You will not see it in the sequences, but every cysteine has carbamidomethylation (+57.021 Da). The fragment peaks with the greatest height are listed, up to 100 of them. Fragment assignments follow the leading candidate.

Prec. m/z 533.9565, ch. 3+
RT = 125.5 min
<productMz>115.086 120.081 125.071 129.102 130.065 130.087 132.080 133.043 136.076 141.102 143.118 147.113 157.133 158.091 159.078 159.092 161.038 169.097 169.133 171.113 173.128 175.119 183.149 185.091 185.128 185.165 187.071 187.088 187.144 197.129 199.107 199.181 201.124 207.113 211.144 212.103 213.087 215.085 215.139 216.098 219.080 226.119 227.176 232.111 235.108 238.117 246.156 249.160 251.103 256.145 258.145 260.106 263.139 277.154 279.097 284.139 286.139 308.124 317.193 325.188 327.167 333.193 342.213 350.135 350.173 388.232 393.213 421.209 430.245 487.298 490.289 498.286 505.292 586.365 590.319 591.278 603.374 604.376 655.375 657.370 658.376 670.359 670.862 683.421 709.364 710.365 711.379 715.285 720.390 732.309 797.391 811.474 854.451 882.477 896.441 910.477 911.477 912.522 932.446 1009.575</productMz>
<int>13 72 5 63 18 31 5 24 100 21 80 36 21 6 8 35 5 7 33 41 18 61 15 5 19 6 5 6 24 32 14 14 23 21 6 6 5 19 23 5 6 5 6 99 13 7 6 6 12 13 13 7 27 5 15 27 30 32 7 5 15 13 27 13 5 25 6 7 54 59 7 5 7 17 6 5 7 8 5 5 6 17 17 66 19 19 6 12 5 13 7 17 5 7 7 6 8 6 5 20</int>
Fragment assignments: 175.12 (y(1)) | 246.16 (y(2)) | 317.19 (y(3)) | 388.23 (y(4)) | 487.30 (y(5)) | 586.37 (y(6)) | 683.42 (y(7)) | 342.21 (y(7)++) | 811.47 (y(9)) | 912.52 (y(10)) | 1009.58 (y(11)) | 505.29 (y(11)++) | 171.11 (b(2)) | 286.14 (b(3)) | 591.28 (b(6)) | 158.09 (y(1)-NH3) | 143.12 (a(2)) | 258.15 (a(3)) | 226.12 (internal GAP) | 325.19 (internal GAPV) | 327.17 (internal APTG) | 350.14 (internal DYA) | 136.08 (immonium Y)
Interpretation: GLDYAAPTGAPVVAAAR
P(correct): 99%
Elemental formula: C71H114N20O22 | Monoisotopic mass: 1598.8417 Da | Precursor mass error: +3.8 ppm | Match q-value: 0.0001 | Order not fixed by the main ion series: G1-L2, Y4-A6, G9-A10

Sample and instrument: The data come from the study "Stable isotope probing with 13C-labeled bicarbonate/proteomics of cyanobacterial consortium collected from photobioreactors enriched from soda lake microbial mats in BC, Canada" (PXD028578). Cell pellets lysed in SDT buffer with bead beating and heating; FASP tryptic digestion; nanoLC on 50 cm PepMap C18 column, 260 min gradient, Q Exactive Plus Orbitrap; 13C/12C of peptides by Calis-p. The sample: organism: cyanobacterial consortium (Candidatus Phormidium alkaliphilum with heterotrophic bacteria); material: cell pellet; treatment: 13C-bicarbonate (2% 13C); setting: stirred photobioreactor, 16:8 h light:dark. The proteins were cleaved with trypsin. Fragmentation method: HCD.